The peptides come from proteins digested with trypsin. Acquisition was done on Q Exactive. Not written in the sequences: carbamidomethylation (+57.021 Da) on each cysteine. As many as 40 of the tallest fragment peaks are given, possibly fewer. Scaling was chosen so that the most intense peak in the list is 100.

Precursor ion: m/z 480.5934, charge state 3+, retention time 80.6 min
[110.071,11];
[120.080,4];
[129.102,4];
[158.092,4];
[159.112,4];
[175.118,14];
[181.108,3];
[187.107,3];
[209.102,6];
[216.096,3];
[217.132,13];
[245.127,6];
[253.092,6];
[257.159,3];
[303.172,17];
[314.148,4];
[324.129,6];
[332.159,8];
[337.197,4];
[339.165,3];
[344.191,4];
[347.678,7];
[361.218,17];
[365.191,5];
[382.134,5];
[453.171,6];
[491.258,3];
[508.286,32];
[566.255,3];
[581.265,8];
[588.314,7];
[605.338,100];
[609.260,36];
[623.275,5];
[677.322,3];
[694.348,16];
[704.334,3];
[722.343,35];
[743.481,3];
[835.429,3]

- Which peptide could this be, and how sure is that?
  GVAHDEIIPFSVR
Est. probability: 99%

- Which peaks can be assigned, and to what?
  y1 175.118
y3 361.218
y4 508.286
y5 605.338
y5 2+ 303.172
b4 365.191
b6 609.260
b7 722.343
b8 835.429
y1-NH3 158.092
y2-NH3 257.159
y3-NH3 344.191
y4-NH3 491.258
y5-NH3 588.314
b7-H2O 704.334
a2 129.102
a4 337.197
a6 581.265
a7 694.348
internal SV-CO 159.112
internal AH-CO 181.108
internal SV 187.107
internal AH 209.102
internal PF-CO 217.132
internal PF 245.127
internal HD 253.092
internal PFS-H2O 314.148
internal AHD 324.129
internal PFS 332.159
internal HDE 382.134
internal AHDE 453.171
imm. H 110.071
imm. F 120.080

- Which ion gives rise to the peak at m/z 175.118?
  m/z: 175.118 | Ion: y1 | Description: the last residue (R), charge 1+

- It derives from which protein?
  Cyclic nucleotide-binding domain-containing protein (MEDL_13021, A0A8S3QRD1), residues 26 to 38 (shared; other genes: 1).